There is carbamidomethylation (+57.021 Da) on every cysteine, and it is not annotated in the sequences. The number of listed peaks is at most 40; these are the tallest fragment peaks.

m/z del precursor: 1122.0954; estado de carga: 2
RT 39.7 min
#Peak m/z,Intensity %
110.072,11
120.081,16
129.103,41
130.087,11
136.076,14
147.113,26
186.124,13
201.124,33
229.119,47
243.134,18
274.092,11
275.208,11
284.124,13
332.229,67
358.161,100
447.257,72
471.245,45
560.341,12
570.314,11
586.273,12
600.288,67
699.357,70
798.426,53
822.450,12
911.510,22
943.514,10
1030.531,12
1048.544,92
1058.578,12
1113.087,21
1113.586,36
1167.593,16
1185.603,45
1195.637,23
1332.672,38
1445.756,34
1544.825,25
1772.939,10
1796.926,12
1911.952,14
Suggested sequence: DLEIEVVLFHPNYNIN[Deamidated]GKK
Match confidence: 99%
Taxon: Homo sapiens
Identified fragments:
mz,ion
147.113,y1
275.208,y2
332.229,y3
447.257,y4
560.341,y5
1048.544,y9
1185.603,y10
1332.672,y11
1445.756,y12
1544.825,y13
822.450,y14(2+)
1772.939,y15
943.514,y16(2+)
229.119,b2
358.161,b3
471.245,b4
600.288,b5
699.357,b6
798.426,b7
911.510,b8
1058.578,b9
1195.637,b10
1796.926,b15
1911.952,b16
129.103,y1-18
130.087,y1-17
201.124,a2
1113.087,parent-18(2+)
1113.586,parent-17(2+)
186.124,int. GK
243.134,int. LE
110.072,immonium H
120.081,immonium F
136.076,immonium Y

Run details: Sample: Homo sapiens. Sample conditions: material: blood plasma; clinical group: obesity; extract: undepleted plasma digest. Proteins were digested with trypsin. Ion dissociation was performed by HCD.